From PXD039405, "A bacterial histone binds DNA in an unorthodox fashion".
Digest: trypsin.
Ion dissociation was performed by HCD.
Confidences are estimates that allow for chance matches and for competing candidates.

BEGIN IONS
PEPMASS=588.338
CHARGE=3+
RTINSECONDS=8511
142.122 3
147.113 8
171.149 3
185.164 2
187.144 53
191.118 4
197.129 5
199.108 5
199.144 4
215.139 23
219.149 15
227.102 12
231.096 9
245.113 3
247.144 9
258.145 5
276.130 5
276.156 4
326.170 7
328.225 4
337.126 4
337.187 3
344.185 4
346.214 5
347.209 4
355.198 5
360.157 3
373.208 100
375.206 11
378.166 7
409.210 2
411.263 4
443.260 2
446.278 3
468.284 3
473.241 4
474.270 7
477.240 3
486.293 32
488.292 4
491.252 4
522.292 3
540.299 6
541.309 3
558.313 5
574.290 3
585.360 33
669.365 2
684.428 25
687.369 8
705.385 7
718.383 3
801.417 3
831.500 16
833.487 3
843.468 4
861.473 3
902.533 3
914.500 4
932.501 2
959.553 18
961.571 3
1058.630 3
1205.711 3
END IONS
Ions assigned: 147.113 -> y1, 276.156 -> y2, 373.208 -> y3, 486.293 -> y4, 585.360 -> y5, 684.428 -> y6, 831.500 -> y7, 902.533 -> y8, 959.553 -> y9, 1058.630 -> y10, 1205.711 -> y11, 215.139 -> b2, 328.225 -> b3, 558.313 -> b5, 705.385 -> b6, 861.473 -> b8, 932.501 -> b9, 258.145 -> y2-H2O, 355.198 -> y3-H2O, 468.284 -> y4-H2O, 443.260 -> y8-NH3^2, 197.129 -> b2-H2O, 411.263 -> b4-H2O, 540.299 -> b5-H2O, 687.369 -> b6-H2O, 843.468 -> b8-H2O, 914.500 -> b9-H2O, 187.144 -> a2, 171.149 -> int VV-CO, 199.108 -> int PE-CO, 199.144 -> int VV, 219.149 -> int FV-CO, 227.102 -> int PE, 231.096 -> int TE, 247.144 -> int FV, 346.214 -> int FVV, 360.157 -> int TEF-H2O, 375.206 -> int FVGA, 378.166 -> int TEF, 491.252 -> int LTEF
Leading candidate: TILTEFVGAFVVLPEK
Certainty: almost certain
Modifications: none
Intensity explained: 85%
Backbone bonds with an ion: 13 of 15
Precursor neutral mass: 1761.992 Da